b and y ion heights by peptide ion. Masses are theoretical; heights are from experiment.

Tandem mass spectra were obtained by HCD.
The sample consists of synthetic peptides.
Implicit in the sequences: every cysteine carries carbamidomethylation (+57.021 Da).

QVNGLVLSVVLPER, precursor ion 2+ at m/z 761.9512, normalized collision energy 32
(175.119, 48) <y1>
(228.134, 13) <b2>
(401.214, 46) <y3>
(514.298, 15) <y4>
(613.367, 17) <y5>
(712.435, 23) <y6>
(799.467, 71) <y7>
(912.551, 96) <y8>
(1011.620, 80) <y9>
(1124.704, 11) <y10>
(1181.725, 31) <y11>
(1295.768, 100) <y12>

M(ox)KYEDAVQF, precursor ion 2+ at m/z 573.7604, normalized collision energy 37
(166.086, 46) <y1>
(276.138, 100) <b2>
(284.625, 1) <b4^2>
(294.145, 12) <y2>
(342.139, 3) <b5^2>
(377.657, 3) <b6^2>
(439.201, 11) <b3>
(568.244, 12) <b4>
(683.271, 16) <b5>
(754.308, 47) <b6>
(853.376, 11) <b7>
(981.435, 1) <b8>

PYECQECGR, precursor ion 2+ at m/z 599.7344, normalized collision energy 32
(175.119, 13) <y1>
(232.140, 9) <y2>
(261.123, 44) <b2>
(390.166, 26) <b3>
(392.171, 17) <y3>
(405.155, 7) <y6^2>
(521.214, 23) <y4>
(649.272, 16) <y5>
(809.303, 61) <y6>
(938.345, 100) <y7>
(1101.409, 63) <y8>

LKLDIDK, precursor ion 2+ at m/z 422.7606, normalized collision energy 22
(147.113, 15) <y1>
(235.652, 1) <b4^2>
(242.186, 33) <b2>
(262.140, 8) <y2>
(349.708, 1) <b6^2>
(355.270, 5) <b3>
(366.219, 40) <y6^2>
(375.224, 16) <y3>
(470.297, 8) <b4>
(490.251, 13) <y4>
(583.381, 1) <b5>
(603.335, 100) <y5>
(698.408, 7) <b6>
(731.430, 15) <y6>